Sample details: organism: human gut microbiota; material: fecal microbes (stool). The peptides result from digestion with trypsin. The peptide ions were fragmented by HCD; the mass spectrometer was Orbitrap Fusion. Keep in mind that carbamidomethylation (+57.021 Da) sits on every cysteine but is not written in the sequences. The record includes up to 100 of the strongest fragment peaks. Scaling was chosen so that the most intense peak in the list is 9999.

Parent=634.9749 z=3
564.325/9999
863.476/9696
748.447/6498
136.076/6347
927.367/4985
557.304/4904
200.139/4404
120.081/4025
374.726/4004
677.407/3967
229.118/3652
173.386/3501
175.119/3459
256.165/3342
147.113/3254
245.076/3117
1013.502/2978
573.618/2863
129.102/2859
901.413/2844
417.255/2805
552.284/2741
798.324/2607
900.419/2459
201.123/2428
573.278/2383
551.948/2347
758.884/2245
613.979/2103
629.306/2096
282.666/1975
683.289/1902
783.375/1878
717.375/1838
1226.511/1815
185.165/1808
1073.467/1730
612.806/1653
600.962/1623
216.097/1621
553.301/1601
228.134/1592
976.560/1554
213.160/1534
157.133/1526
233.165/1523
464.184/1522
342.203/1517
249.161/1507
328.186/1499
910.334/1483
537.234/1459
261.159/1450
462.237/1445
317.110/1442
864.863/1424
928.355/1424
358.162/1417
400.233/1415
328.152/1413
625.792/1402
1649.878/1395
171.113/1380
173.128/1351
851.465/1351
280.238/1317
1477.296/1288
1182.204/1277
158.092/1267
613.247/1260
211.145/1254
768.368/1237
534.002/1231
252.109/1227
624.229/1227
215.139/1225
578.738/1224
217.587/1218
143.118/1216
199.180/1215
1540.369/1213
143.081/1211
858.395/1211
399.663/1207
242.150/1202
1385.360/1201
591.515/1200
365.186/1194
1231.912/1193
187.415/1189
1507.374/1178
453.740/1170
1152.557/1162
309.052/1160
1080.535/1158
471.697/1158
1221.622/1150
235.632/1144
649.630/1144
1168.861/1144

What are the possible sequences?
1. NAHM(ox)NVDELDALFNKR (prob. 99%)

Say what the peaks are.
175.12 y1; 417.26 y3; 564.33 y4; 282.67 y4++; 677.41 y5; 748.45 y6; 374.73 y6++; 863.48 y7; 976.56 y8; 553.30 y9++; 717.38 y12++; 573.28 y14+++; 683.29 b6; 798.32 b7; 399.66 b7++; 927.37 b8; 464.18 b8++; 1226.51 b11; 400.23 y3-NH3; 910.33 b8-NH3; 158.09 a2; 629.31 parent-NH3+++; 358.16 int. DEL; 120.08 Imm-F; 573.62 y14+++ isotope